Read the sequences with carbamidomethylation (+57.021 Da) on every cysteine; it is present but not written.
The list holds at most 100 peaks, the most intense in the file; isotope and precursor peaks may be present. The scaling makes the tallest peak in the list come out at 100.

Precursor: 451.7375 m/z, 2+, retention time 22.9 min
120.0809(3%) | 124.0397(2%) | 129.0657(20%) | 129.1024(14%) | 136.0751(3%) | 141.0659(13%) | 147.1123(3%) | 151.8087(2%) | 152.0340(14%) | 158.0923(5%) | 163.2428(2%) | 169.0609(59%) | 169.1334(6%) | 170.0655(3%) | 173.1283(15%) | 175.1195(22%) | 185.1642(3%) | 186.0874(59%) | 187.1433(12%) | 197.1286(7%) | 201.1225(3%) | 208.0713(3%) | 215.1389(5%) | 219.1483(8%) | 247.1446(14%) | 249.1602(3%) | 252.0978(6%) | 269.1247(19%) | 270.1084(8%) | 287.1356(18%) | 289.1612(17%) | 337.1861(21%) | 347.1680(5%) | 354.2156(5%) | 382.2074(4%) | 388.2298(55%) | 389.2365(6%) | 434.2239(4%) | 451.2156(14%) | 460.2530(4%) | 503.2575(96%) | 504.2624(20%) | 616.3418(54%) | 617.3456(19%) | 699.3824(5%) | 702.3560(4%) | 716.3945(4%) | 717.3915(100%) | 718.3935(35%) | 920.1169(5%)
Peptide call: GQTLN[Deamidated]VNR, 0.99
Molecular formula: C36H63N13O14
Calculated monoisotopic mass: 901.4617 Da
Precursor mass error: -1.4 ppm
Share of listed intensity explained: 76%
Bonds covered: 6 of 7
Species: Homo sapiens
Observed mass: 901.460 Da
Peak annotations: 158.0923 = a2, 169.0609 = b2-17, 170.0655 = b2-17 13C, 175.1195 = y1, 186.0874 = b2, 187.1433 = internal-TL-28, 197.1286 = internal-TL-18, 215.1389 = internal-TL, 269.1247 = b3-18, 270.1084 = b3-17, 287.1356 = b3, 289.1612 = y2, 382.2074 = b4-18, 388.2298 = y3, 389.2365 = y3 13C, 503.2575 = y4, 504.2624 = y4 13C, 616.3418 = y5, 617.3456 = y5 13C, 699.3824 = y6-18, 717.3915 = y6, 718.3935 = y6 13C

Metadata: The sample was sourced from Homo sapiens. Digestion of the proteins employed trypsin. Dissociation method: HCD.